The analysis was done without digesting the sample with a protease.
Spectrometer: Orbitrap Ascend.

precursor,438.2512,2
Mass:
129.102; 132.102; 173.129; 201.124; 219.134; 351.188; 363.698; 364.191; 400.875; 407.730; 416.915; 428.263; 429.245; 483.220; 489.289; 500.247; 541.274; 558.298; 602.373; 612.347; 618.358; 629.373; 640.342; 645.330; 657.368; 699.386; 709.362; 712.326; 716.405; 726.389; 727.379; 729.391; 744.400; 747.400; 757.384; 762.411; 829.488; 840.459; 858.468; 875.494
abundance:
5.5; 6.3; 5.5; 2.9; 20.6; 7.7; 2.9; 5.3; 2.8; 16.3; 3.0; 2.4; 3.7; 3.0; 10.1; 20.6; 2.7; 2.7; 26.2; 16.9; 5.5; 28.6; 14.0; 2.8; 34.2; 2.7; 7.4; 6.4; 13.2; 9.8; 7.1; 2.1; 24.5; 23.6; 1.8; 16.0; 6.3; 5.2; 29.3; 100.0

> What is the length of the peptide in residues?
It has 8 residues.

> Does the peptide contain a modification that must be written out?
Negative.

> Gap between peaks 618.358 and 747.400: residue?
Gap 129.042: glutamate (E), residue mass 129.043.

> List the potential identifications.
KERSGVSL (confidence 99%)

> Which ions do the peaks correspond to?
prec	875.494
b_6	657.368
a_6	629.373
b_7	744.400
y_7	747.400
y_2	219.134
b_6-NH3	640.342
a_7	716.405
b_7-H2O	726.389
b_7-NH3	727.379
y_1	132.102
y_6	618.358
b_7-NH3++	364.191
prec-H2O++	429.245
y_2-H2O	201.124
b_7-H2O++	363.698
b_5-NH3	541.274
b_5	558.298
y_7-H2O	729.391